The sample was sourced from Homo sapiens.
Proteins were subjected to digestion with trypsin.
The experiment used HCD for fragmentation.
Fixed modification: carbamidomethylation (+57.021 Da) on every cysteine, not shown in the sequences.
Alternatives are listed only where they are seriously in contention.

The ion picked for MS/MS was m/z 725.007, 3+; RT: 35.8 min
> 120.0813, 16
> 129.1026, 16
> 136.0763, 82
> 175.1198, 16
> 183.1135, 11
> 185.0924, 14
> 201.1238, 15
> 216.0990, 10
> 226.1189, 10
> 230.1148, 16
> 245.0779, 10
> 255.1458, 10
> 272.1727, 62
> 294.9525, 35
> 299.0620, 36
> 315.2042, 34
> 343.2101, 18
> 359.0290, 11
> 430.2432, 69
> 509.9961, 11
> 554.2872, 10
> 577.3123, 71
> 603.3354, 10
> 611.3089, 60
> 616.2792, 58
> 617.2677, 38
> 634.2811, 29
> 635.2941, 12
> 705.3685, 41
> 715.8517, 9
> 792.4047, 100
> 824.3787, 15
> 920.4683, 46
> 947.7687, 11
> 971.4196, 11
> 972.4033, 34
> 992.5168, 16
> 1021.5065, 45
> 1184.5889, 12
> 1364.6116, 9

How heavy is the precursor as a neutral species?
The calculation (m/z − 1.00728) × 3 returns 2171.999 Da.

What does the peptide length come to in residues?
Number of residues: 20.

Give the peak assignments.
120.0813 is F immonium, 136.0763 is Y immonium, 175.1198 is y1, 185.0924 is b2, 216.0990 is internal-NT, 230.1148 is internal-TQ, 255.1458 is y2-NH3, 272.1727 is y2, 343.2101 is y3, 430.2432 is y4, 577.3123 is y5, 616.2792 is b6-H2O, 617.2677 is b6-NH3, 634.2811 is b6, 705.3685 is y6, 792.4047 is y7, 920.4683 is y8, 971.4196 is b10-H2O, 972.4033 is b10-NH3, 1021.5065 is y9, 1184.5889 is y10

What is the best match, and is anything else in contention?
PSFSNTPNSGYTQSQFSAPR
Match probability: 0.99

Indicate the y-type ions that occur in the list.
y1, y2, y3, y4, y5, y6, y7, y8, y9 and y10.

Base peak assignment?
The ion y7 accounts for m/z 792.4047: the last 7 residues (SQFSAPR), charge 1+.